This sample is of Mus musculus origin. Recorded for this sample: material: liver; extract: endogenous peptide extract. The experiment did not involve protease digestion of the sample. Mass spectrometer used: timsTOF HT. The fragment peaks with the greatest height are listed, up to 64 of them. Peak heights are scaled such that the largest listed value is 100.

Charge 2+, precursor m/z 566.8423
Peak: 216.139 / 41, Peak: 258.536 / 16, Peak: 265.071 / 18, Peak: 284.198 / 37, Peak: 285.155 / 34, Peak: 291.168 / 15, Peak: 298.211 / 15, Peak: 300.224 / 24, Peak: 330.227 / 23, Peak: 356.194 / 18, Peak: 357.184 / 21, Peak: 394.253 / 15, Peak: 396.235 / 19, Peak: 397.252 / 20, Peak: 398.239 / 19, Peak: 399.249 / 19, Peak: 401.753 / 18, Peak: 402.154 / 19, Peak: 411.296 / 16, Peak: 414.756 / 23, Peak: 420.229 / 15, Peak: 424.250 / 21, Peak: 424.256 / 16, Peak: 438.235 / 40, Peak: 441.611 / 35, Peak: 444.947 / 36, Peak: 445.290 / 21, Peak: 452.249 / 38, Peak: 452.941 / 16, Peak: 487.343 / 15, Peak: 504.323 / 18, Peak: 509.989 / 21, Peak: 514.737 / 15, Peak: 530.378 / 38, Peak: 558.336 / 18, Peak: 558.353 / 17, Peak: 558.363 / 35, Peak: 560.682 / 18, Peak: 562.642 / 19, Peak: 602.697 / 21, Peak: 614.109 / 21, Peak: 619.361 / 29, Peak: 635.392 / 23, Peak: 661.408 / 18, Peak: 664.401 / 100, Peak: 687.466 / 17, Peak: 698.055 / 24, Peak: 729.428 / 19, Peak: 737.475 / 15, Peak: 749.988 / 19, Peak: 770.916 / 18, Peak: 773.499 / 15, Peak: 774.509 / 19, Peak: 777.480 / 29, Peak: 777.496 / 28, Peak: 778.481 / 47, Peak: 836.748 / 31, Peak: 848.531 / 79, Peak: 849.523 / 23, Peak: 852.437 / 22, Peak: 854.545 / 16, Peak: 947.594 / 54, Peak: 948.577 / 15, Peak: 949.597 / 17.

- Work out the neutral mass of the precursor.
  Multiplying (m/z − 1.00728) by 2 gives a neutral mass of 1131.670 Da.

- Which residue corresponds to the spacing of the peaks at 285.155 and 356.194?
  The step is 71.039; alanine (A) has residue mass 71.037 and matches it.

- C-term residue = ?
  Glycine, written G.

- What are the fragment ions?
    284.198 internal VAI
  285.155 b3+
  291.168 y3+
  298.211 internal AIL
  356.194 b4+
  411.296 internal AILL
  420.229 y4-H2O+
  438.235 y4+
  452.249 b5-NH3+
  558.336 precursor-NH3++
  664.401 y6+
  777.480 y7+
  848.531 y8+
  947.594 y9+

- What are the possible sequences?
  #1 GQVAILLFKSG: firm

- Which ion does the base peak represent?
  m/z 664.401 corresponds to y6+, i.e. the last 6 residues (LLFKSG), charge 1+.

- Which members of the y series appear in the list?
  y3, y4, y6, y7, y8 and y9.